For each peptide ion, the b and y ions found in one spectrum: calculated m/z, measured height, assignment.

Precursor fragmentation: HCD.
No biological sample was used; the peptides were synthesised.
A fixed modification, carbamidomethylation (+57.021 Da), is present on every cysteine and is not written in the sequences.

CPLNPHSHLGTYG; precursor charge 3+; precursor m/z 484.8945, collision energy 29
239.103; 999 y2
258.091; 90 b2
371.175; 400 b3
436.206; 70 y8++
472.214; 619 b8++
484.733; 260 y9++
485.218; 819 b4
528.756; 290 b9++
541.754; 90 y10++
557.267; 869 b10++
598.296; 130 y11++
607.790; 539 b11++
646.823; 180 y12++
647.315; 230 y6
734.347; 200 y7
968.458; 170 y9

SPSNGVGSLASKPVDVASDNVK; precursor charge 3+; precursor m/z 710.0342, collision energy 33
147.113; 190 y1
185.092; 390 b2
246.181; 90 y2
272.124; 120 b3
360.224; 170 y3
386.167; 50 b4
443.188; 100 b5
475.251; 80 y4
522.272; 150 y10++
542.257; 80 b6
562.283; 250 y5
586.320; 70 y11++
599.278; 50 b7
629.836; 20 y12++
633.320; 290 y6
641.344; 30 b14++
665.354; 50 y13++
686.310; 40 b8
721.896; 30 y14++
732.389; 210 y7
765.412; 50 y15++
793.923; 210 y16++
799.394; 70 b9
843.457; 40 y17++
847.416; 360 y8
870.432; 50 b10
871.968; 80 y18++
884.939; 10 b19++
928.989; 50 y19++
946.484; 140 y9
957.464; 40 b11
972.505; 80 y20++
1043.537; 999 y10
1085.559; 20 b12
1171.632; 60 y11
1258.664; 110 y12
1329.701; 80 y13
1442.785; 20 y14
1529.817; 10 y15
1586.838; 30 y16

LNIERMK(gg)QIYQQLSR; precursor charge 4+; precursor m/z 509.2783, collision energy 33
175.119; 180 y1
188.121; 20 y3++
228.134; 490 b2
262.151; 450 y2
341.218; 40 b3
375.235; 679 y3
397.711; 60 y6++
500.274; 80 b7++
503.294; 999 y4
511.273; 30 b11+++
553.959; 30 b12+++
564.303; 180 b8++
620.845; 90 b9++
626.362; 40 b5
631.352; 819 y5
702.377; 60 b10++
757.403; 110 b6
782.922; 50 y11++
794.416; 500 y6
830.435; 60 b12++
847.444; 210 y12++
907.500; 100 y7
999.540; 40 b7
1035.558; 70 y8
1127.599; 90 b8

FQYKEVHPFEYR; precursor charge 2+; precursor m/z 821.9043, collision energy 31
175.119; 90 y1
276.134; 679 b2
338.182; 380 y2
424.706; 20 y6++
439.198; 120 b3
467.225; 40 y3
474.240; 10 y7++
538.762; 30 y8++
567.293; 40 b4
602.809; 180 y9++
614.293; 50 y4
684.341; 400 y10++
696.335; 210 b5
711.346; 999 y5
748.370; 70 y11++
795.404; 180 b6
848.405; 739 y6
932.462; 270 b7
947.473; 430 y7
1076.516; 579 y8
1176.584; 10 b9
1204.611; 300 y9
1305.626; 70 b10
1367.674; 400 y10
1468.690; 10 b11

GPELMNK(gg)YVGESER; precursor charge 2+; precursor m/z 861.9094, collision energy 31
155.081; 240 b2
175.119; 160 y1
284.124; 769 b3
304.162; 40 y2
391.194; 270 y3
397.208; 250 b4
520.236; 120 y4
528.249; 110 b5
541.267; 30 y8++
577.258; 999 y5
598.289; 60 y9++
642.292; 70 b6
663.809; 60 y10++
676.326; 529 y6
720.351; 130 y11++
833.399; 180 y13++
839.389; 909 y7
884.429; 150 b7
1047.493; 90 b8
1081.527; 430 y8
1146.561; 130 b9
1195.570; 829 y9
1326.611; 689 y10
1332.625; 20 b11
1439.695; 180 y11
1568.737; 70 y12

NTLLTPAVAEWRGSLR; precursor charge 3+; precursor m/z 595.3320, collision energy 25
216.098; 200 b2
329.182; 140 b3
387.722; 10 y6++
442.266; 60 b4
543.314; 30 b5
621.341; 569 y11++
671.865; 769 y12++
728.407; 999 y13++
784.949; 689 y14++

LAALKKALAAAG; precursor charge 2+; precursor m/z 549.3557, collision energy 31
147.076; 579 y2
185.128; 999 b2
218.114; 110 y3
256.166; 619 b3
289.151; 60 y4
313.223; 30 b6++
348.742; 40 b7++
369.250; 70 b4
440.803; 70 b9++
457.295; 350 y10++
476.321; 220 b10++
492.814; 420 y11++
511.840; 240 b11++
601.367; 130 y7
625.440; 130 b6
696.477; 330 b7
729.462; 220 y8
809.561; 110 b8
842.546; 100 y9
880.598; 150 b9
913.583; 150 y10
951.635; 160 b10